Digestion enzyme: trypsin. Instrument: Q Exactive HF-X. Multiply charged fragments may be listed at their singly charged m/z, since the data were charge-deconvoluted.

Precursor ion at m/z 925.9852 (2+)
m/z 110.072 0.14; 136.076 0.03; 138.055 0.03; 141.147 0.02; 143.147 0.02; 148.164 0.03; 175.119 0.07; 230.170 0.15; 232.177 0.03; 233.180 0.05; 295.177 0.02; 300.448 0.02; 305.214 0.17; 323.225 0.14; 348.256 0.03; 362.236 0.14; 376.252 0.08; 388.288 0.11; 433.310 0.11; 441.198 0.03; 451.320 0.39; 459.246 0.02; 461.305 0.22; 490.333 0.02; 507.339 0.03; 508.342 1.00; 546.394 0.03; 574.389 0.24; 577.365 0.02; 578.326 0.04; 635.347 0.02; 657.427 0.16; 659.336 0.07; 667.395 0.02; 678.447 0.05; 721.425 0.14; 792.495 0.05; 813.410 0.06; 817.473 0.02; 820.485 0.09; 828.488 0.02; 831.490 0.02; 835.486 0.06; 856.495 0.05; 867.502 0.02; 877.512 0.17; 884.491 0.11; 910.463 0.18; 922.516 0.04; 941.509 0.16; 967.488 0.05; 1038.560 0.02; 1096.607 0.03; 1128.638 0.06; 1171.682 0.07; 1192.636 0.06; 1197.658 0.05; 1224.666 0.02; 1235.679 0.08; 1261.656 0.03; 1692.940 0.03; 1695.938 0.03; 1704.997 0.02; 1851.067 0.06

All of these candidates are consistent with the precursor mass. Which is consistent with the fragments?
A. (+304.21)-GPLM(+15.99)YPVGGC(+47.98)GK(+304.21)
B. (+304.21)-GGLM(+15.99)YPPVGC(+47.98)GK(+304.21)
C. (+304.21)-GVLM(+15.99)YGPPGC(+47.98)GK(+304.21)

C
The number of matched b and y ions is 5 for A, 5 for B and 14 for C.

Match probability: 0.90
Fragment assignments: 136.076 is immonium Y | 305.214 is tag ion | 362.236 is b1 | 433.310 is a2 | 451.320 is y1 | 461.305 is b2 | 490.333 is y2-H2O | 508.342 is y2 | 546.394 is a3 | 574.389 is b3 | 657.427 is b4-CH4SO | 659.336 is y3 | 721.425 is b4 | 813.410 is y5 | 820.485 is b5-CH4SO | 856.495 is a5 | 877.512 is b6-CH4SO | 884.491 is b5 | 910.463 is y6 | 941.509 is b6 | 967.488 is y7 | 1038.560 is b7 | 1128.638 is b9-CH4SO | 1192.636 is b9